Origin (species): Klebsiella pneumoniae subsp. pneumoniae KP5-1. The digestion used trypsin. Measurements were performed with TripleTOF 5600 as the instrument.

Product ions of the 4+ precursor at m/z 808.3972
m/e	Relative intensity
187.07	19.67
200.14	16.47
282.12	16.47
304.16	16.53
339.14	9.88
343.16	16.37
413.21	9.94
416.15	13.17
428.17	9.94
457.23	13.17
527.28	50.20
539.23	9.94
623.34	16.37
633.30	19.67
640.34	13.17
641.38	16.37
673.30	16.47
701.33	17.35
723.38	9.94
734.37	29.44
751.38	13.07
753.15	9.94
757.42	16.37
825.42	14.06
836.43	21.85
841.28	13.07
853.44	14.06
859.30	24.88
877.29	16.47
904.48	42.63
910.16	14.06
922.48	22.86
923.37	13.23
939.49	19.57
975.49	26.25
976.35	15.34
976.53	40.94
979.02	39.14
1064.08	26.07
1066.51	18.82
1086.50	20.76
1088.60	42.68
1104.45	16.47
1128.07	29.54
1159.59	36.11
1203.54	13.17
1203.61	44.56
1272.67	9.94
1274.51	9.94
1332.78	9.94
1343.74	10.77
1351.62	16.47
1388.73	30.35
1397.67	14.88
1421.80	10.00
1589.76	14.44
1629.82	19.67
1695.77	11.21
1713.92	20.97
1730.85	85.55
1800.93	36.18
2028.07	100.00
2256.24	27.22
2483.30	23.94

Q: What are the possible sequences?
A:
#1 GENDSGSTEVQVALLTAQINHLQGHFAEHK [0.99]

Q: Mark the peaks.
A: 413.21: y(3), 825.42: y(7), 1066.51: y(9), 1203.61: y(10), 1629.82: y(14), 1730.85: y(15), 922.48: y(16)++, 979.02: y(17)++, 1064.08: y(19)++, 1128.07: y(20)++, 2483.30: y(22), 910.16: y(25)+++, 187.07: b(2), 416.15: b(4), 877.29: b(9), 976.35: b(10), 1104.45: b(11), 1203.54: b(12), 1274.51: b(13), 1800.93: b(18), 2028.07: b(20), 751.38: y(6)-NH3, 859.30: b(9)-H2O
Looks chimeric with: NIDLALAGITITDER/2 at m/z 807.93, with 304.16: y(2), 343.16: b(3), 527.28: b(5), 734.37: y(6), 975.49: y(9), 1088.60: y(10)